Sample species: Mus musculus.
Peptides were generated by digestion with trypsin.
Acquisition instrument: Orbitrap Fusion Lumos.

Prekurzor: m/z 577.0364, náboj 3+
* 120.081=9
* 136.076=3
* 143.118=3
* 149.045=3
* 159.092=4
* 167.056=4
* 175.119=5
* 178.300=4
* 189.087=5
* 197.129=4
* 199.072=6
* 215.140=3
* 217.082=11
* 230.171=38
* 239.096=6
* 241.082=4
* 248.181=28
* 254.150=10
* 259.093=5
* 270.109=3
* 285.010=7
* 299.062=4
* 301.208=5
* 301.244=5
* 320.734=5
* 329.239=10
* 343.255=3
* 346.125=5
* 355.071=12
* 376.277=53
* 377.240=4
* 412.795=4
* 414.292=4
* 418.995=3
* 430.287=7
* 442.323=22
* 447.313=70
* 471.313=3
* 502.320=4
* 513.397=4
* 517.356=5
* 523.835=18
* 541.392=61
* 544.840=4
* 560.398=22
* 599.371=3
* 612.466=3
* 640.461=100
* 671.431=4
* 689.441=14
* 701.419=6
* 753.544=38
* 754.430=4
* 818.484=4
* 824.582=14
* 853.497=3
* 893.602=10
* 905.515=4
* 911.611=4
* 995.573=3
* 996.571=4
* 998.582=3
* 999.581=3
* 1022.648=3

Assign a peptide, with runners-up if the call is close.
  (+229.16)-VLVVLASEELAK(+229.16), 0.99

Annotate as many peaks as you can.
640.461: b4
447.313: y2
541.392: b3
376.277: y1
230.171: tag ion
753.544: b5
442.323: b2
560.398: y3
824.582: b6
689.441: y4
217.082: internal SE
329.239: b1
893.602: b7-H2O
430.287: y2-NH3
199.072: internal SE-H2O
301.244: a1
346.125: internal SEE
189.087: internal SE-CO
259.093: internal EE
905.515: y6
671.431: y4-H2O
241.082: internal EE-H2O
513.397: a3
818.484: y5
911.611: b7
612.466: a4
1022.648: b8-H2O

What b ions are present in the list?
b1, b2, b3, b4, b5, b6 and b7.

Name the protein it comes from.
Extended synaptotagmin-2 (Esyt2, Q3TZZ7), residues 815 to 826.